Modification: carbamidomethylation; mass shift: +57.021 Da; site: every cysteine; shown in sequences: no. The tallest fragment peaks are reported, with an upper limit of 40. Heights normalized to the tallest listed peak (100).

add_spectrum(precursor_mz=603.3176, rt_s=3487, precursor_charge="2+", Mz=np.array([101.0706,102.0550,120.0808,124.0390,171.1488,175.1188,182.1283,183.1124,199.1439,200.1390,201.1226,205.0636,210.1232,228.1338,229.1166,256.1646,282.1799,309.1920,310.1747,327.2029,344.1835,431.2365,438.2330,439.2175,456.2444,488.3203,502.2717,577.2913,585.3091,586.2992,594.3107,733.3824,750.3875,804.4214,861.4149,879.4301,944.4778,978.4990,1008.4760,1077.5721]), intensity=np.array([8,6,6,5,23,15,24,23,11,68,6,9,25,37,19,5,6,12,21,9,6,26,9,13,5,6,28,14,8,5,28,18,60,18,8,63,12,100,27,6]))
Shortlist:
* QVVEFTAGAQR	almost certain, 99%
PTMs: none
Formula: C52H84N16O17
Monoisotopic mass: 1204.6200 Da
Error: +0.5 ppm
Cleavages seen: 7 of 10
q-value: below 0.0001
Neutral mass: 1204.621 Da
Fragment assignments: 101.0706 [a1], 102.0550 [E immonium], 120.0808 [F immonium], 175.1188 [y1], 200.1390 [a2], 201.1226 [int. VE-28], 210.1232 [b2-18], 228.1338 [b2], 229.1166 [int. VE], 309.1920 [b3-18], 310.1747 [b3-17], 327.2029 [b3], 431.2365 [y4], 438.2330 [b4-18], 439.2175 [b4-17], 456.2444 [b4], 502.2717 [y5], 586.2992 [y6-17], 594.3107 [precursor-18(2+)], 750.3875 [y7], 861.4149 [y8-18], 879.4301 [y8], 978.4990 [y9], 1077.5721 [y10]
Probably co-isolated: VVGM(ox)AGVLDSSR [z=2] - 199.1439 [b2], 256.1646 [b3], 577.2913 [y5], 733.3824 [y7], 804.4214 [y8], 1008.4760 [y10]

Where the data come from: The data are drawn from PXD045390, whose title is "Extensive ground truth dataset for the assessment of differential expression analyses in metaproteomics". The protein sample was treated with trypsin for digestion. The instrument was Orbitrap Exploris 480, and the fragmentation method was HCD.